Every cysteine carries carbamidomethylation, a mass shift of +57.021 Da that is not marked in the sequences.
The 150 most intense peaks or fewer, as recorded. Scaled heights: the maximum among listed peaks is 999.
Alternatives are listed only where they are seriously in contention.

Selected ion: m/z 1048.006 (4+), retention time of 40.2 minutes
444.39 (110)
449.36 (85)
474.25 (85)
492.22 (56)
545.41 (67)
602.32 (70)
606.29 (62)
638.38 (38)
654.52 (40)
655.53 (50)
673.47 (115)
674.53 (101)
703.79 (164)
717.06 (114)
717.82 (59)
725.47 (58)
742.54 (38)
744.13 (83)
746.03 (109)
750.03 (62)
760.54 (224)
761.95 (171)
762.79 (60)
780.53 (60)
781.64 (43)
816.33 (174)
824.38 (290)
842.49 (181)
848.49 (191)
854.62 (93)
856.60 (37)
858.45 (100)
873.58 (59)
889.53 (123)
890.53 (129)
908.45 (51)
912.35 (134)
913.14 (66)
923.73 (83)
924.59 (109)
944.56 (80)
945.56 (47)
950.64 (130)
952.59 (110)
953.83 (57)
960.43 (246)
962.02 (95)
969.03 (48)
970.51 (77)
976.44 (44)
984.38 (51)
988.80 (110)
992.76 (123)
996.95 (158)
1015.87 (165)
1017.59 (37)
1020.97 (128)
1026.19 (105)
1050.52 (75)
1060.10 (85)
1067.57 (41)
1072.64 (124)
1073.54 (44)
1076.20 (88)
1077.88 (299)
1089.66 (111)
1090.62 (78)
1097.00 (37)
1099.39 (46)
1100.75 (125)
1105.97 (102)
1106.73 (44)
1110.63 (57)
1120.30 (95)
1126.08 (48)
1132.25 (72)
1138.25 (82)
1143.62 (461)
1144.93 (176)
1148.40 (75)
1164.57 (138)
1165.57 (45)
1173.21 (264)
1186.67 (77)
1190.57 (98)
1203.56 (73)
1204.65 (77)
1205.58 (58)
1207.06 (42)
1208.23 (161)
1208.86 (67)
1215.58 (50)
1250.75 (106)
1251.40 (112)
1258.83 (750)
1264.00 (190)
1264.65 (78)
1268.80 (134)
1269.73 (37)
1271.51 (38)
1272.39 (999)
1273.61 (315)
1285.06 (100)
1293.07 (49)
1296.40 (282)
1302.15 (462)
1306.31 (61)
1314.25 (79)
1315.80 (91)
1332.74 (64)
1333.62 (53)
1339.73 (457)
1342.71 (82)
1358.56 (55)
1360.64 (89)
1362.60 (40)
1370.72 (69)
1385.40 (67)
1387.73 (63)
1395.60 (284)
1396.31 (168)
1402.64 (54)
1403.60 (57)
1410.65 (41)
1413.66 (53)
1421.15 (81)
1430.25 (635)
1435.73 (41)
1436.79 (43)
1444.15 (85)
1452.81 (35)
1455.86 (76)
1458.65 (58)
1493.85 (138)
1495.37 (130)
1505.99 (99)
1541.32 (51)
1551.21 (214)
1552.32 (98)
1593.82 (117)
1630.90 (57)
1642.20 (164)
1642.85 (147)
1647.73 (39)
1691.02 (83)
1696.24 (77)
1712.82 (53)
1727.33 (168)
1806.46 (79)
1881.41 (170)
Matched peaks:
673.47	y5
760.54	y6
889.53	y7
952.59	y16(2+)
960.43	y8
1089.66	y9
1090.62	y9 13C
1143.62	b20(2+)
1164.57	b10
1165.57	b10 13C
1173.21	b31(3+)
1203.56	y10
1272.39	b22(2+)
1314.25	y22(2+)
1362.60	b12
1402.64	y12
1403.60	y12 13C
1493.85	b26(2+)
1551.21	b27(2+)
Assignment: LQQGHNTQQEPTAQ[Deamidated]QRPLTQQEPFAQNEAESQQELR - 0.20; or LQQGHNTQQEPTAQQRPLTQ[Deamidated]QEPFAQNEAESQQELR - 0.20; or LQQGHN[Deamidated]TQQEPTAQQRPLTQQEPFAQNEAESQQELR - 0.10; or LQQGHNTQQEPTAQQ[Deamidated]RPLTQQEPFAQNEAESQQELR - 0.10

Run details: Sample from Sus scrofa domesticus. Sample details: strain: Pietrain; material: ejaculated spermatozoa; health: mature fertile; fraction: gel band 3; extract: SDS extraction, SDS-PAGE in-gel tryptic digest. Peptides were produced with trypsin as the protease. The instrument was LTQ Orbitrap Velos, and the fragmentation method was CID. Fragment tolerance: 0.5 m/z.